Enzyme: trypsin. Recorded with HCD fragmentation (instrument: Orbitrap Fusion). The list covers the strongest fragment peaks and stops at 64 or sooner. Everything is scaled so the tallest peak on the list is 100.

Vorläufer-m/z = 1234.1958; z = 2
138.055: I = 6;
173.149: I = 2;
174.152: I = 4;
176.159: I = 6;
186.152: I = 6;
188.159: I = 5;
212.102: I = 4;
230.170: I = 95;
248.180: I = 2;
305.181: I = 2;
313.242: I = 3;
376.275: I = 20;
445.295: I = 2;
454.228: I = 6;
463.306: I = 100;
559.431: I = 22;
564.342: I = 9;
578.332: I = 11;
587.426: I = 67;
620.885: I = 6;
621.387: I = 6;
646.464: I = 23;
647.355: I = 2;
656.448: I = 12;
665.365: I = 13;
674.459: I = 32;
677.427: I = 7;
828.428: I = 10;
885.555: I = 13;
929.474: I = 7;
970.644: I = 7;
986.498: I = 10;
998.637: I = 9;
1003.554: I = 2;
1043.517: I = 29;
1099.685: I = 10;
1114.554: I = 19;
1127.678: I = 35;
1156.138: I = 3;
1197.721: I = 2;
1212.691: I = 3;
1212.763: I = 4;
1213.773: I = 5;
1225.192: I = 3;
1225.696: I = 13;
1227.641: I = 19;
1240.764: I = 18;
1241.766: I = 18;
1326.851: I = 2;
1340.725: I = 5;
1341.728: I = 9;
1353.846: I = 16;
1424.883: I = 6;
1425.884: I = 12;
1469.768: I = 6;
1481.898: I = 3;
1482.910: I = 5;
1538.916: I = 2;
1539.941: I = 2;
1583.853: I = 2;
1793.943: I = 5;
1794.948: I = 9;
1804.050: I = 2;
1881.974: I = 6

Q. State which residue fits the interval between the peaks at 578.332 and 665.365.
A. Gap 87.033: serine (S), residue mass 87.032.

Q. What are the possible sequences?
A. [TMT6plex]-K[TMT6plex]SPNLEILAGGTYSDSK[TMT6plex], strong

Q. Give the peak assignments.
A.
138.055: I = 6 none;
173.149: I = 2 none;
174.152: I = 4 none;
176.159: I = 6 none;
186.152: I = 6 none;
188.159: I = 5 none;
212.102: I = 4 internal-PN;
230.170: I = 95 whole tag;
248.180: I = 2 none;
305.181: I = 2 none;
313.242: I = 3 none;
376.275: I = 20 y1;
445.295: I = 2 y2-18;
454.228: I = 6 internal-PNLE;
463.306: I = 100 y2;
559.431: I = 22 a1;
564.342: I = 9 none;
578.332: I = 11 y3;
587.426: I = 67 b1;
620.885: I = 6 none;
621.387: I = 6 none;
646.464: I = 23 a2;
647.355: I = 2 y4-18;
656.448: I = 12 b2-18;
665.365: I = 13 y4;
674.459: I = 32 b2;
677.427: I = 7 b8^2;
828.428: I = 10 y5;
885.555: I = 13 b4;
929.474: I = 7 y6;
970.644: I = 7 a5;
986.498: I = 10 y7;
998.637: I = 9 b5;
1003.554: I = 2 none;
1043.517: I = 29 y8;
1099.685: I = 10 a6;
1114.554: I = 19 y9;
1127.678: I = 35 b6;
1156.138: I = 3 none;
1197.721: I = 2 none;
1212.691: I = 3 none;
1212.763: I = 4 a7;
1213.773: I = 5 a7 iso1;
1225.192: I = 3 parent-18^2;
1225.696: I = 13 parent-17^2;
1227.641: I = 19 y10;
1240.764: I = 18 b7;
1241.766: I = 18 b7 iso1;
1326.851: I = 2 none;
1340.725: I = 5 y11;
1341.728: I = 9 none;
1353.846: I = 16 b8;
1424.883: I = 6 b9;
1425.884: I = 12 none;
1469.768: I = 6 y12;
1481.898: I = 3 b10;
1482.910: I = 5 none;
1538.916: I = 2 b11;
1539.941: I = 2 none;
1583.853: I = 2 none;
1793.943: I = 5 y15;
1794.948: I = 9 y15 iso1;
1804.050: I = 2 none;
1881.974: I = 6 none